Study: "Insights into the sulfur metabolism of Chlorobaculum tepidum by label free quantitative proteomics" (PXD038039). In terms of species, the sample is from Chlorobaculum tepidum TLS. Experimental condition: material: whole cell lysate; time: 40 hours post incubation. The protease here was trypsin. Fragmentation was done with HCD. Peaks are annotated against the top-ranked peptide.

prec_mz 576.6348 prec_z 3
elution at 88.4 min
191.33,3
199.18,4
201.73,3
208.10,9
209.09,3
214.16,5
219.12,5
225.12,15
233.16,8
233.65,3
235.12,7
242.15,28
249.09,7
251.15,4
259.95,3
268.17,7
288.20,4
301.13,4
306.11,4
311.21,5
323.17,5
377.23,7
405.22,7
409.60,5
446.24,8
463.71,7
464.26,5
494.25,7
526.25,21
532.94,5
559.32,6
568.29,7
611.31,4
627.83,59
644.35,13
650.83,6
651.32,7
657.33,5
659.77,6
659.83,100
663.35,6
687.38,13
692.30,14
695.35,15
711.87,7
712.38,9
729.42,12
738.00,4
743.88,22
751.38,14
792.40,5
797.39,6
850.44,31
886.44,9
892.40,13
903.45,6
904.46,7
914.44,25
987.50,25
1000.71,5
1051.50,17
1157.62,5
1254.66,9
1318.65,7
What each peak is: 288.20 y2 +LR | 751.38 y6 | 914.44 y7 +Y | 1051.50 y8 +H | 526.25 y8 2+ | 611.31 y10 2+ +GL | 1318.65 y11 +P | 659.83 y11 2+ | 695.35 y12 2+ +A | 743.88 y13 2+ +P | 242.15 b2 +IQ | 687.38 y6-CH4SO | 850.44 y7-CH4SO | 987.50 y8-CH4SO | 494.25 y8-CH4SO 2+ | 1254.66 y11-CH4SO | 627.83 y11-CH4SO 2+ | 650.83 y11-H2O 2+ | 651.32 y11-NH3 2+ | 663.35 y12-CH4SO 2+ | 711.87 y13-CH4SO 2+ | 225.12 b2-NH3 | 214.16 a2 | 311.21 a3 | 249.09 internal-TM[+15.9949] | 251.15 internal-LH | 268.17 internal-PGL | 301.13 internal-HY | 323.17 internal-PAPG | 405.22 internal-PGLH | 568.29 internal-PGLHY | 712.38 y13-CH4SO 2+ isotope
ID: IQPAPGLHYNTTM[+15.9949]LR
Certainty: confident, 99%
Modifications: oxidation on M13
Molecular formula: C76H122N22O22S
Calculated mass: 1726.8825 Da
Backbone bonds with an ion: 8 of 14
Protein: Sulfite reductase, dissimilatory-type, alpha subunit (dsrA-1, Q8K5E9)
Taxon: Chlorobaculum tepidum
Neutral mass: 1726.883 Da
Order taken from the database: I1-Q2, G6-L7, N10-M13, L14-R15
Looks chimeric with: RVTGNEASAIGLAAAAQK (3+), giving 559.32 y6 | 657.33 b6 | 729.42 y8 | 886.44 b9